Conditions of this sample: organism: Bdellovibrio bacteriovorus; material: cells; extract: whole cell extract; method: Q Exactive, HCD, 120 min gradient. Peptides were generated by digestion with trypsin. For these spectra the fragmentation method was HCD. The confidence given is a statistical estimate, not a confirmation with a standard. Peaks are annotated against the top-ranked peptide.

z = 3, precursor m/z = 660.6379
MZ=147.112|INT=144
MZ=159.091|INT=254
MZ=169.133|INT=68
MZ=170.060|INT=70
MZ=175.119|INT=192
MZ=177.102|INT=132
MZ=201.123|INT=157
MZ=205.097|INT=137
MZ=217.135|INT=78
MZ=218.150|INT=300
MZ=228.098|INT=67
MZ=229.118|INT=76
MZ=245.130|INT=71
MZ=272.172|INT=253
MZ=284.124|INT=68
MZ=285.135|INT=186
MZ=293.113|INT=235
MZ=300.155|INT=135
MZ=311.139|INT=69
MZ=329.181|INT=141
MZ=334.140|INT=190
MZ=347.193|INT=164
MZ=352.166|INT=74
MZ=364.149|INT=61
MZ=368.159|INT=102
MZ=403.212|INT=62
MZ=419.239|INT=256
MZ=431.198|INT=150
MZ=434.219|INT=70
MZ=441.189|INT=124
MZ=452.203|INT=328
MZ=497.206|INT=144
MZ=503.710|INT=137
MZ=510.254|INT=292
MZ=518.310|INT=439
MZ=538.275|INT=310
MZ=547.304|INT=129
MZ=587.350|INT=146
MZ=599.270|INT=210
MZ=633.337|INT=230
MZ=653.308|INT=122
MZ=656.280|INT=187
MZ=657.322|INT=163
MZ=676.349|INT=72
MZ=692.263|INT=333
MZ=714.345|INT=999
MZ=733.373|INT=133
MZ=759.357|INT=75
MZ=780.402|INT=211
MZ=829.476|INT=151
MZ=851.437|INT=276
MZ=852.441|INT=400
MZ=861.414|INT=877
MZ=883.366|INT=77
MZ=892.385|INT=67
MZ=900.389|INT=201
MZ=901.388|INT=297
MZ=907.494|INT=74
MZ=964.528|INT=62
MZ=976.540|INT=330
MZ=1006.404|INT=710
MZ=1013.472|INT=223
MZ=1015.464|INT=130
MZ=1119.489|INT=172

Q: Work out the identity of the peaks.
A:
m/z 147.112: y1 +K
m/z 218.150: y2 +A
m/z 347.193: y3 +E
m/z 510.254: y4 +Y
m/z 657.322: y5 +F
m/z 714.345: y6 +G
m/z 861.414: y7 +F
m/z 452.203: b3 +WQH
m/z 599.270: b4 +F
m/z 1006.404: b7 +YED
m/z 503.710: b7++
m/z 1119.489: b8 +I
m/z 201.123: y2-NH3
m/z 329.181: y3-H2O
m/z 352.166: int. FGF
m/z 364.149: int. YEA
m/z 368.159: int. GFY
m/z 497.206: int. GFYE
m/z 159.091: imm W

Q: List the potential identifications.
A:
- WQHFYEDIFGFYEAK [firm, 99%]
Likely interfering peptide: QYHNEIDLIAFDVPFR, charge 3, m/z 659.67; its peaks: y1 175.119, y3 419.239, y4 518.310, y5 633.337, y6 780.402, y7 851.437, b7 900.389, y8 964.528, b8 1013.472